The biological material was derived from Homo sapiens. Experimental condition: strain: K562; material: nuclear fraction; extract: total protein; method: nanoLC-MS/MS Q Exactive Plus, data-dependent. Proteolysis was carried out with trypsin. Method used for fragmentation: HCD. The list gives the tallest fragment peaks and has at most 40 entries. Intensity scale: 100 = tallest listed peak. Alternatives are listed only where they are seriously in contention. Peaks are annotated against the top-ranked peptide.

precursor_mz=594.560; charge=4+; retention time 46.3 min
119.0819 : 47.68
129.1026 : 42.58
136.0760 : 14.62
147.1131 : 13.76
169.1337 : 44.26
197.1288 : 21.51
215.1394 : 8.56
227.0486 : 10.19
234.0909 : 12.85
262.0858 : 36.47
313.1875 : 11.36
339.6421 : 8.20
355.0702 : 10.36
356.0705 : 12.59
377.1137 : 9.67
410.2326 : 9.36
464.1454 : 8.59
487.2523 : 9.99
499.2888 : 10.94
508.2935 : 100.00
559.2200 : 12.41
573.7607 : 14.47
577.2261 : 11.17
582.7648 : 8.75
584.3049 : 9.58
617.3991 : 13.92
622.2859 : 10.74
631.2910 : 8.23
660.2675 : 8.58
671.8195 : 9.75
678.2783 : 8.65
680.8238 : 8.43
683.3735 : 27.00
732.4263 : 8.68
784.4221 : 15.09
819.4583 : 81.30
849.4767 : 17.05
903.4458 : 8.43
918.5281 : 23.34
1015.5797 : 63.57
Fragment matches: 147.1131 = y1 +K, 617.3991 = y5, 732.4263 = y6 +D, 819.4583 = y7 +S, 410.2326 = y7++, 918.5281 = y8 +V, 1015.5797 = y9 +P, 508.2935 = y9++, 849.4767 = y16++, 262.0858 = b2 +TC[Carbamidomethyl], 377.1137 = b3 +D, 464.1454 = b4 +S, 577.2261 = b5 +I, 678.2783 = b6 +T, 582.7648 = b11++, 631.2910 = b12++ +P, 680.8238 = b13++ +V, 129.1026 = y1-H2O, 499.2888 = y9-H2O++, 559.2200 = b5-H2O, 660.2675 = b6-H2O, 573.7607 = b11-H2O++, 622.2859 = b12-H2O++, 671.8195 = b13-H2O++, 234.0909 = a2, 169.1337 = internal PV-CO, 197.1288 = internal PV, 215.1394 = internal IT, 313.1875 = internal PSK, 487.2523 = internal PSKSS, 584.3049 = internal PSKSSP
Suggested sequence: TC[Carbamidomethyl]DSITPSKSSPVPVSDTQKLK
Certainty: confident
Formula: C100H171N27O37S | Calculated mass: 2374.2050 Da | Source protein: Nucleolar protein 8 (NOL8, Q76FK4) | Measured neutral mass: 2374.211 Da | Residues the ladder does not order: T1-C2, P7-S11, T18-L21